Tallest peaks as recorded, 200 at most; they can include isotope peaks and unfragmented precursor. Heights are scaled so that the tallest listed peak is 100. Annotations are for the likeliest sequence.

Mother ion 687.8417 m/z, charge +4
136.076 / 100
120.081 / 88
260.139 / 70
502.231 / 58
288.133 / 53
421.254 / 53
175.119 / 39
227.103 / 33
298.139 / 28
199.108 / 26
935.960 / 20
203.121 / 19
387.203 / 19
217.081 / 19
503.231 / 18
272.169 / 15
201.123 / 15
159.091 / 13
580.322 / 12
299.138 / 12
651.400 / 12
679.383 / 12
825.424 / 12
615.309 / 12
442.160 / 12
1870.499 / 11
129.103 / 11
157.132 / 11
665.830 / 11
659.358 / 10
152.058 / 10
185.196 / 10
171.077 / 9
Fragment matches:
136.076 → immonium Y
120.081 → immonium F
260.139 → a2
502.231 → b4
288.133 → b2
421.254 → y3
175.119 → y1
227.103 → PE internal
298.139 → PEA internal
199.108 → TP internal
387.203 → b3
503.231 → b4 iso1
825.424 → y7
615.309 → b5
665.830 → y11++
Candidates, best first: {"[Delta:H(2)C(2)]-NFVDLYTPEALEPHRDFAADFVR": "40%"}
Precursor neutral mass: 2747.338 Da

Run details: Proteins were subjected to digestion with trypsin. Measured on Q Exactive HF.